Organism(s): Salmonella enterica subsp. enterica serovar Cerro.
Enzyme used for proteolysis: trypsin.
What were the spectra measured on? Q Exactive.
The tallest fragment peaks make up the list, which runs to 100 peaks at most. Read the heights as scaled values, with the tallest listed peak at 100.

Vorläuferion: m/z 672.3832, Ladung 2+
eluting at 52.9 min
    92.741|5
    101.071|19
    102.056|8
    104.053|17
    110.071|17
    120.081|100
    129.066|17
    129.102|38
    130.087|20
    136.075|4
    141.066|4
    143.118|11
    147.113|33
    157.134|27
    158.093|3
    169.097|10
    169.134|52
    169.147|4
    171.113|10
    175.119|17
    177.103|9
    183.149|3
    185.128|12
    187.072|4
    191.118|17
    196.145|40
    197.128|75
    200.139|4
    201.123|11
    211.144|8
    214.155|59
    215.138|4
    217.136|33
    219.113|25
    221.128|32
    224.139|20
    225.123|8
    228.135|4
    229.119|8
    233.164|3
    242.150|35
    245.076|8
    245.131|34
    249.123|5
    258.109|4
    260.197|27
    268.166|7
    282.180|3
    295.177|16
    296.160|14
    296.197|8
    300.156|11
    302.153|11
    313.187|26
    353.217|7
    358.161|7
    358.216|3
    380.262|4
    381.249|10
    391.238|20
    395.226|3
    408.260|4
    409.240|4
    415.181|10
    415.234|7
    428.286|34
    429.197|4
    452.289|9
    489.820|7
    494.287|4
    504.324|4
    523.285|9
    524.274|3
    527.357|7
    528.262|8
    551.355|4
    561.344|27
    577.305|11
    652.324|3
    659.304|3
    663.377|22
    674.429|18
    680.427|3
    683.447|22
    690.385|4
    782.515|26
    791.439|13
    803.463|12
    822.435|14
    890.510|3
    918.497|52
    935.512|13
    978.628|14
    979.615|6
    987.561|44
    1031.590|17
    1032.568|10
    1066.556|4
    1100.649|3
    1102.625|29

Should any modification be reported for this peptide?
The answer is no.

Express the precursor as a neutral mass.
Applying (m/z − 1.00728) × 2 yields 1342.752 Da.

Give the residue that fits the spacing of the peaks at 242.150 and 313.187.
The gap is 71.037, which matches alanine (A), residue mass 71.037.

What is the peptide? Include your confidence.
QLAIDEIGLMLK, firm, 99%

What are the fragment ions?
101.071 a1; 102.056 imm E; 104.053 imm M; 129.102 y1-H2O; 130.087 y1-NH3; 147.113 y1; 214.155 a2; 224.139 b2-H2O; 225.123 b2-NH3; 242.150 b2; 260.197 y2; 295.177 b3-H2O; 296.160 b3-NH3; 300.156 internal AID; 302.153 internal GLM; 313.187 b3; 358.161 internal IDE; 358.216 internal LML; 391.238 y3; 408.260 b4-H2O; 409.240 b4-NH3; 415.181 internal DEIG; 429.197 internal AIDE; 504.324 y4; 523.285 b5-H2O; 524.274 b5-NH3; 561.344 y5; 652.324 b6-H2O; 663.377 precursor-H2O++; 674.429 y6; 803.463 y7; 822.435 b8-H2O; 918.497 y8; 935.512 b9-H2O; 1031.590 y9; 1066.556 b10-H2O; 1102.625 y10

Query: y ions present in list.
y1, y2, y3, y4, y5, y6, y7, y8, y9 and y10.

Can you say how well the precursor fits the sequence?
Referenced to the computed m/z of 672.3838, the error is -0.9 ppm.

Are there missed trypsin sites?
No, none.

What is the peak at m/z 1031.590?
The peak at m/z 1031.590 is the ion y9, which here means the last 9 residues (IDEIGLMLK), charge 1+.